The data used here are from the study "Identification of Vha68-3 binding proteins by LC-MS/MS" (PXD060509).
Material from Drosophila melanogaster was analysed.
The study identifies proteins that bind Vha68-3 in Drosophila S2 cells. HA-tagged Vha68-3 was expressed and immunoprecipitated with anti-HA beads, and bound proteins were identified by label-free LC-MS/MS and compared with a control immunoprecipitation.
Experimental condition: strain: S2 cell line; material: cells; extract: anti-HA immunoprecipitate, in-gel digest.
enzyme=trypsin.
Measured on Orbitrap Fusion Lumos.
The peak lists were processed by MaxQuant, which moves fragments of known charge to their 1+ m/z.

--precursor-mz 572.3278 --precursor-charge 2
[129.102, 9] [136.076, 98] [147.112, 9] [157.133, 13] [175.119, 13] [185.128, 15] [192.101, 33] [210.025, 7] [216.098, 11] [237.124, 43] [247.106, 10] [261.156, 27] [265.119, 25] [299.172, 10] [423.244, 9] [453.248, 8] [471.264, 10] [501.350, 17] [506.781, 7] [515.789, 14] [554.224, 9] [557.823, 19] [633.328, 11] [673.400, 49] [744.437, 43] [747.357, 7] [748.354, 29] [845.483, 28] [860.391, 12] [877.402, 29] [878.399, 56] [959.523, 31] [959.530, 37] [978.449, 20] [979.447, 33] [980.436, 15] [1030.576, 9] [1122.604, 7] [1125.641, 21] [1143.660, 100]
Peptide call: LANTAGDVVKR (99%)
Elemental formula: C48H86N16O16 | Error: +0.2 ppm | Matched intensity: 29% | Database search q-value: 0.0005
Fragment assignments:
ion	m/z
y6	673.40
y7	744.44
y9	959.53
y8	845.48
y4	501.35
b2	185.13
y10(2+)	515.79
y1	175.12
a2	157.13
b5	471.26
b3	299.17
y8(2+)	423.24
y10	1030.58
b5-H2O	453.25
y10-H2O(2+)	506.78